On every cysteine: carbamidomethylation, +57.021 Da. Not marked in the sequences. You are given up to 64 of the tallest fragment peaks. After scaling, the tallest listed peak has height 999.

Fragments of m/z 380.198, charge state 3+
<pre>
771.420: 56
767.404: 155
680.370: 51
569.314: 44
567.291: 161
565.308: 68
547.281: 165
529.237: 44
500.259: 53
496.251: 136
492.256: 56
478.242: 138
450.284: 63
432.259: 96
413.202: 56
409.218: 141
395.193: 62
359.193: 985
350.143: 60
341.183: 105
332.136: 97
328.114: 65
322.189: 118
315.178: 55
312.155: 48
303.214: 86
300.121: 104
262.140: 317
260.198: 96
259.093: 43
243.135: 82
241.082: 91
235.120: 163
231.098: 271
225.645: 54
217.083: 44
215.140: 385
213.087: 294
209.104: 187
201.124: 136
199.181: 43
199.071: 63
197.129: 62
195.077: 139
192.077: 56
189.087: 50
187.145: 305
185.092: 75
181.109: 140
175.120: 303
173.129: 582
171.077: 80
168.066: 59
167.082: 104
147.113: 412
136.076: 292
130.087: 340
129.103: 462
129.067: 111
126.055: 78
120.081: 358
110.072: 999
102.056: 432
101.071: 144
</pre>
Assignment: LEESLAHPDK
Estimated probability: 0.99
Modifications: none; Explained intensity: 49%; Cleavages seen: 8 of 9; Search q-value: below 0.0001; Precursor neutral mass: 1137.572 Da
Interpreted peaks:
<pre>
771.420: 56 [?]
767.404: 155 [y7]
680.370: 51 [y6]
569.314: 44 [?]
567.291: 161 [y5]
565.308: 68 [?]
547.281: 165 [?]
529.237: 44 [?]
500.259: 53 [?]
496.251: 136 [y4]
492.256: 56 [?]
478.242: 138 [y4-H2O]
450.284: 63 [?]
432.259: 96 [?]
413.202: 56 [?]
409.218: 141 [internal-SLAH]
395.193: 62 [?]
359.193: 985 [y3]
350.143: 60 [?]
341.183: 105 [y3-H2O]
332.136: 97 [?]
328.114: 65 [?]
322.189: 118 [internal-LAH]
315.178: 55 [?]
312.155: 48 [?]
303.214: 86 [?]
300.121: 104 [?]
262.140: 317 [y2]
260.198: 96 [?]
259.093: 43 [?]
243.135: 82 [b2]
241.082: 91 [?]
235.120: 163 [?]
231.098: 271 [?]
225.645: 54 [?]
217.083: 44 [?]
215.140: 385 [a2]
213.087: 294 [?]
209.104: 187 [?]
201.124: 136 [?]
199.181: 43 [?]
199.071: 63 [?]
197.129: 62 [?]
195.077: 139 [?]
192.077: 56 [?]
189.087: 50 [?]
187.145: 305 [?]
185.092: 75 [?]
181.109: 140 [?]
175.120: 303 [?]
173.129: 582 [?]
171.077: 80 [?]
168.066: 59 [?]
167.082: 104 [?]
147.113: 412 [y1]
136.076: 292 [?]
130.087: 340 [y1-NH3]
129.103: 462 [y1-H2O]
129.067: 111 [?]
126.055: 78 [?]
120.081: 358 [?]
110.072: 999 [imm. H]
102.056: 432 [imm. E]
101.071: 144 [?]
</pre>

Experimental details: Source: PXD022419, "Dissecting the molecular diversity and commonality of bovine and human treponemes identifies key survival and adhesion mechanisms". Conditions of this sample: material: cell pellet. Enzymatic digestion was performed using trypsin. The instrument was Q Exactive.